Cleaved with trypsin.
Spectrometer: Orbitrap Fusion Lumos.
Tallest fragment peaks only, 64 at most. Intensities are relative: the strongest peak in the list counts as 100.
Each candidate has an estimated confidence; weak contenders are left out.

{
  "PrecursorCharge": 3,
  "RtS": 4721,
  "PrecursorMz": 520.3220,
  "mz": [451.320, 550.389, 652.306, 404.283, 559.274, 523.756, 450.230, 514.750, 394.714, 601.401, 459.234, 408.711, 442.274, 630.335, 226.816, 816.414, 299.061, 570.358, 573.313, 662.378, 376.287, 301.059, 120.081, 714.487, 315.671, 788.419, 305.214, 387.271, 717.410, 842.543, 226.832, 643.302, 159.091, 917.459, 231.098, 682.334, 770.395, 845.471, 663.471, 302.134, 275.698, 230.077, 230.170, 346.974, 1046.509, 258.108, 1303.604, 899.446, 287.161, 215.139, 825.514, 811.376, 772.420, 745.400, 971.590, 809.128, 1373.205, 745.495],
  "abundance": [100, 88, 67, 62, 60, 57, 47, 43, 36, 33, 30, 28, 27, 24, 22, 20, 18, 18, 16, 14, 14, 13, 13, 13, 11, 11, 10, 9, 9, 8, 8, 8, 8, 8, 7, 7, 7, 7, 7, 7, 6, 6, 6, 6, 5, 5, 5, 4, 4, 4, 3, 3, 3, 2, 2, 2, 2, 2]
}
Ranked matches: {"(+304.21)-VPSEQLTLLVR": "near certain"}
Molecular formula: C64[13C]7H124N16[15N]2O20
Calculated mass: 1557.9415 Da
Mass error: +1.7 ppm
Intensity explained: 18%
Bonds covered: 6 of 10
Measured neutral mass: 1557.944 Da
Order not fixed by the main ion series: P2-S3, T7-L8, L9-R11
Assignments:
305.214	whole tag
376.287	a1
387.271	y3
404.283	b1
570.358	b3-H2O
601.401	y5
714.487	y6
717.410	b4
825.514	y7-NH3
842.543	y7
845.471	b5
971.590	y8
Further peaks fit a co-eluting peptide: (+304.21)-HMGWTEAADLIVK(+304.21), charge 4, m/z 520.54; its peaks: y1 451.320, y2 550.389, b2 573.313, b3 630.335, y3 663.471, b4 816.414, b5 917.459, b6 1046.509, b9 1303.604